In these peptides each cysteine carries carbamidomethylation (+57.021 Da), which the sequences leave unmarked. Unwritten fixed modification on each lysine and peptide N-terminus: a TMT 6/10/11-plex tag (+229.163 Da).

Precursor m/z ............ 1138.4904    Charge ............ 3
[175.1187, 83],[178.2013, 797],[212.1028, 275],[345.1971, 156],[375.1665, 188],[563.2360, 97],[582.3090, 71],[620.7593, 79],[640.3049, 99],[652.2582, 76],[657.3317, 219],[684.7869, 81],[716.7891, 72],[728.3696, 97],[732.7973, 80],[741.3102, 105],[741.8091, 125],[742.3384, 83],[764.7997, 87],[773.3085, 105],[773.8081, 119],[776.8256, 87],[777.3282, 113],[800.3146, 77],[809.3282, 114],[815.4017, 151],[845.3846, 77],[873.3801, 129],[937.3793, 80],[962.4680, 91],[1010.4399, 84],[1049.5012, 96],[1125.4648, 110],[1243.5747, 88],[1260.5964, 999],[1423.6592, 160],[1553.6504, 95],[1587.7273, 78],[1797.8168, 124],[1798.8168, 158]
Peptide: DGPM(+15.99)CMHDNQGGAPNYYPNSFSAPEQQR [possible, 45%]; DGPMCM(+15.99)HDNQGGAPNYYPNSFSAPEQQR [possible, 45%]
These differ only in where the modification sits.
Protein: Catalase (Cat, P24270)
Residues: 389-416
Species: Mus musculus
Precursor neutral mass: 3412.449 Da
Ion assignments under the best match: 1260.5964 = y11+ | 212.1028 = int PN | 657.3317 = y5+ | 375.1665 = int PNY | 1423.6592 = y12+ | 1798.8168 = y15+ M+1 | 345.1971 = b1+ | 815.4017 = y7+ | 873.3801 = b6-CH4SO+ | 1797.8168 = y15+ | 773.8081 = b12++ M+1 | 1125.4648 = b8-CH4SO+ | 773.3085 = b12++ | 640.3049 = y5-NH3+ | 728.3696 = y6+ | 1049.5012 = y9+ | 962.4680 = y8+ | 1243.5747 = y11-NH3+ | 764.7997 = b12-NH3++ | 1010.4399 = b7-CH4SO+ | 742.3384 = b5-CH4SO+ | 175.1187 = y1+ | 937.3793 = b6+ | 800.3146 = b13-NH3++ | 652.2582 = b9++ | 582.3090 = b4-CH4SO+

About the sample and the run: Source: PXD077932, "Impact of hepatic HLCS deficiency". Organism(s): Mus musculus. enzyme=trypsin. The instrument in this experiment was Orbitrap Fusion Lumos; ions were fragmented by HCD.